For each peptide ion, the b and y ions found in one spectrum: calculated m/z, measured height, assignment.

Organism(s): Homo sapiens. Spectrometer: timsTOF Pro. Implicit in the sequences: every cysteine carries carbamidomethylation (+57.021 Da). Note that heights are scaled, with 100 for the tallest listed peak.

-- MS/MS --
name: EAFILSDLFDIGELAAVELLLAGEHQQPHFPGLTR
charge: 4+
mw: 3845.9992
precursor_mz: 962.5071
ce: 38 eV
#m/z (Th)|RA [%]|Annotation
201.087|34|b(2)
348.155|88|b(3)
446.272|25|y(4)
461.239|100|b(4)
462.756|39|y(8)^2+
526.785|34|y(9)^2+
543.325|12|y(5)
574.324|61|b(5)
590.815|27|y(10)^2+
659.344|40|y(11)^2+
661.356|42|b(6)
690.393|14|y(6)
723.865|18|y(12)^2+
752.376|20|y(13)^2+
776.383|40|b(7)
787.895|57|y(14)^2+
827.452|14|y(7)
844.437|36|y(15)^2+
889.467|17|b(8)
900.979|24|y(16)^2+
924.505|14|y(8)
957.521|53|y(17)^2+
1022.042|60|y(18)^2+
1036.535|14|b(9)
1052.564|26|y(9)
1071.576|37|y(19)^2+
1107.095|18|y(20)^2+
1142.614|33|y(21)^2+
1151.562|33|b(10)
1199.156|31|y(22)^2+
1264.646|14|b(11)
1292.188|3|y(24)^2+
1317.681|3|y(11)
1348.730|26|y(25)^2+
1398.229|14|b(26)^2+
1406.243|16|y(26)^2+
1450.710|3|b(13)
1479.777|16|y(27)^2+

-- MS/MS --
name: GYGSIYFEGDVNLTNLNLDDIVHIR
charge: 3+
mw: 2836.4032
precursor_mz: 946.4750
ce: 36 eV
#m/z (Th)|RA [%]|Annotation
221.092|100|b(2)
365.146|65|b(4)
478.230|91|b(5)
524.330|39|y(4)
637.414|72|y(5)
641.293|35|b(6)
752.441|86|y(6)
768.431|70|y(13)^2+
788.361|58|b(7)
825.452|50|y(14)^2+
867.468|79|y(7)
961.010|61|y(17)^2+
974.425|46|b(9)
980.552|33|y(8)
1025.532|86|y(18)^2+
1094.595|46|y(9)
1099.066|43|y(19)^2+
1180.598|59|y(20)^2+
1188.521|66|b(11)
1207.679|40|y(10)
1237.140|43|y(21)^2+
1321.722|43|y(11)

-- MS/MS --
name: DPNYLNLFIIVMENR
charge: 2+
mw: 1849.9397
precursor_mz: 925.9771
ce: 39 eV
#m/z (Th)|RA [%]|Annotation
213.087|14|b(2)
327.130|69|b(3)
418.204|25|y(3)
490.193|56|b(4)
549.245|25|y(4)
603.277|78|b(5)
648.313|100|y(5)
717.320|52|b(6)
761.397|72|y(6)
830.404|99|b(7)
874.482|46|y(7)
977.473|32|b(8)
1021.550|46|y(8)
1090.557|34|b(9)
1134.634|21|y(9)
1203.641|37|b(10)
1248.677|45|y(10)
1302.709|48|b(11)
1361.761|75|y(11)